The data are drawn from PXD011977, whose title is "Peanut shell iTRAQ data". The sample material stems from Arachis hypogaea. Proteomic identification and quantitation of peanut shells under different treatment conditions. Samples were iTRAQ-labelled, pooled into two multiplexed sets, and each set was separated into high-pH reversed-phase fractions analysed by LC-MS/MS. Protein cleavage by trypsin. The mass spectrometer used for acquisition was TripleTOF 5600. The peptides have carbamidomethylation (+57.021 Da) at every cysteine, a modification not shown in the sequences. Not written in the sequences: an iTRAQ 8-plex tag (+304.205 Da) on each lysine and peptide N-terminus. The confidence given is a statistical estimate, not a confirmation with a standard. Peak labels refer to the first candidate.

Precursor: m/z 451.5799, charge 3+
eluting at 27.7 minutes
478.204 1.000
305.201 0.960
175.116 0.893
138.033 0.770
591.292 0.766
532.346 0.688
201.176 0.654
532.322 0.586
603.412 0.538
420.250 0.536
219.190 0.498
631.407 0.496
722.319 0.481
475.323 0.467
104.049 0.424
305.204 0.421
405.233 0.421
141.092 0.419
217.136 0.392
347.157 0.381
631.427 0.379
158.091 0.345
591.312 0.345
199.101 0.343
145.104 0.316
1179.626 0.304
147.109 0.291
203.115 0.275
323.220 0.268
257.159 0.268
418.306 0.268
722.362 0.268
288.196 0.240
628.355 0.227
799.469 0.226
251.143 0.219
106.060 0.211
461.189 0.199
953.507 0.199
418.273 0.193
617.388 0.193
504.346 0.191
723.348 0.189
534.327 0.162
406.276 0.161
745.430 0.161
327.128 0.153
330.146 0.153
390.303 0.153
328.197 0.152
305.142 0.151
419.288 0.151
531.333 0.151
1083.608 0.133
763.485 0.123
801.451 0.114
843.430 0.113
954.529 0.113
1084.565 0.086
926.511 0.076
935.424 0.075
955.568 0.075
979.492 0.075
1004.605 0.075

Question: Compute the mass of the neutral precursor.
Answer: 1351.718 Da, calculated as (m/z − 1.00728) × 3.

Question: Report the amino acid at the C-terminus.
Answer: R (arginine).

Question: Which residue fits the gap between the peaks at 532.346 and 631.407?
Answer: Subtraction gives 99.061, which matches the residue mass of valine (V) (99.068).

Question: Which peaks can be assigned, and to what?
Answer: 158.091 (y1-NH3), 175.116 (y1), 330.146 (y3-NH3), 390.303 (a1), 461.189 (y4-NH3), 475.323 (b2), 478.204 (y4), 504.346 (a3), 532.346 (b3), 591.292 (y5), 603.412 (a4), 631.407 (b4), 722.319 (y6)

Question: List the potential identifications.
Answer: IGGVMIMGDR, probability 0.98

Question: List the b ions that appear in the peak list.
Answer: b2, b3 and b4.

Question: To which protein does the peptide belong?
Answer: Mg-protoporphyrin IX chelatase (Ahy_A03g011472, A0A445DQT9), residues 466 to 475; number of other genes with the same peptide: 2.

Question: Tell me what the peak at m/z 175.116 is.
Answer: m/z 175.116 corresponds to y1, i.e. the last residue (R), charge 1+.

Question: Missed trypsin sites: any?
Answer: No missed cleavages.